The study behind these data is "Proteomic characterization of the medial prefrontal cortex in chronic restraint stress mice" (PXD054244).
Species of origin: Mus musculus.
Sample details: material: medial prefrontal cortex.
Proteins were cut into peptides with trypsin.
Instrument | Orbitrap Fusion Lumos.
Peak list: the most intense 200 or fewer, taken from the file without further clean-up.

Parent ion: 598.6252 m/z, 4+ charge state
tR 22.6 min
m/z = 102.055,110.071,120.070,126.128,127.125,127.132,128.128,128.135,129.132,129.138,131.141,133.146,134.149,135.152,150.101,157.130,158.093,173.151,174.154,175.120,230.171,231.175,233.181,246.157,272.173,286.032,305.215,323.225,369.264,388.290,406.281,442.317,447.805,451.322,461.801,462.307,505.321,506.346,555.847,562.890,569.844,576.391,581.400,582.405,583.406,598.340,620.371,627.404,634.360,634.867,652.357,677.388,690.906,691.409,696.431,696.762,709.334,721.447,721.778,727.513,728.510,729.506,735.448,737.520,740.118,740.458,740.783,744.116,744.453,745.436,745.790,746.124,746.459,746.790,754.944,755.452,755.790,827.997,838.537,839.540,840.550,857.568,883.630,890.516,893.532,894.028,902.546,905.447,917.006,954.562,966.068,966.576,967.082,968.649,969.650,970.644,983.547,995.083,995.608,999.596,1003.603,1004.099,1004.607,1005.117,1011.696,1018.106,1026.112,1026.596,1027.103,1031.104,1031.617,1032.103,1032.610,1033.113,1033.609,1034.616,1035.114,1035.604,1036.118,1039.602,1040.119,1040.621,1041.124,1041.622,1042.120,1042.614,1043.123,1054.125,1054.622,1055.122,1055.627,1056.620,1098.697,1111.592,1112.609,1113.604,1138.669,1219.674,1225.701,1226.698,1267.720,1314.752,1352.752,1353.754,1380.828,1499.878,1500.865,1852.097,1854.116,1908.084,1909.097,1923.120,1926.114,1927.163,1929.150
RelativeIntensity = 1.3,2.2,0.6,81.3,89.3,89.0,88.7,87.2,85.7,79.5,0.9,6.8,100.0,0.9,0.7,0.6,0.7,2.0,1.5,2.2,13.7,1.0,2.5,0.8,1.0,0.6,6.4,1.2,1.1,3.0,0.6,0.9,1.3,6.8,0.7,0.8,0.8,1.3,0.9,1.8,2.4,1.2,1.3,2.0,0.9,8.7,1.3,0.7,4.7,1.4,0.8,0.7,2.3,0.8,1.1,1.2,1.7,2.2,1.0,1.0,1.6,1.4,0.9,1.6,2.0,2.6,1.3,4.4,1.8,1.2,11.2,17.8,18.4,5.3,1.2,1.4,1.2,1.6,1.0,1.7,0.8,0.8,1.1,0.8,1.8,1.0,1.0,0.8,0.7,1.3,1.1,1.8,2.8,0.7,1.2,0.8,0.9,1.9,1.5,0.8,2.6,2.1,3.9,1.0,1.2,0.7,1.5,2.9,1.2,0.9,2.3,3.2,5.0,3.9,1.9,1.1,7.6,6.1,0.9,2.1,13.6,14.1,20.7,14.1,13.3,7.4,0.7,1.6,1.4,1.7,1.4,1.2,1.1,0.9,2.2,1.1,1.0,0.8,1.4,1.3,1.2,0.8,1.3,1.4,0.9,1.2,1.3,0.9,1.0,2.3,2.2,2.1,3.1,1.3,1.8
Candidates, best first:
#1 (tmtpro)-K(tmtpro)GQSEEIQK(tmtpro)K(tmtpro) [very likely, 90%]
Formula: C81[13C]28H187N19[15N]8O30
Calculated monoisotopic mass: 2390.4639 Da
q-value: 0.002
From protein: Large ribosomal subunit protein eL24 (Rpl24, Q8BP67)
Position in protein: 61-70
Neutral mass: 2390.472 Da
Order not fixed by the main ion series: G2-Q3
Marked peaks: 102.055 (imm(E)), 126.128 (reporter ion), 127.125 (reporter ion), 127.132 (reporter ion), 128.128 (reporter ion), 128.135 (reporter ion), 129.132 (reporter ion), 129.138 (reporter ion), 131.141 (reporter ion), 133.146 (reporter ion), 134.149 (reporter ion), 135.152 (reporter ion), 305.215 (intact tag), 369.264 (b1^2+), 442.317 (y2^2+), 451.322 (y1), 461.801 (b3^2+), 505.321 (b4^2+), 506.346 (y3^2+), 562.890 (y4^2+), 569.844 (b5^2+), 627.404 (y5^2+), 634.360 (b6^2+), 634.867 (b6^2+ M+1), 690.906 (b7^2+), 691.409 (b7^2+ M+1), 735.448 (y7^2+), 737.520 (b1), 754.944 (b8^2+), 755.452 (b8^2+ M+1), 827.997 (y9^2+), 883.630 (y2), 1011.696 (y3), 1138.669 (b5), 1267.720 (b6)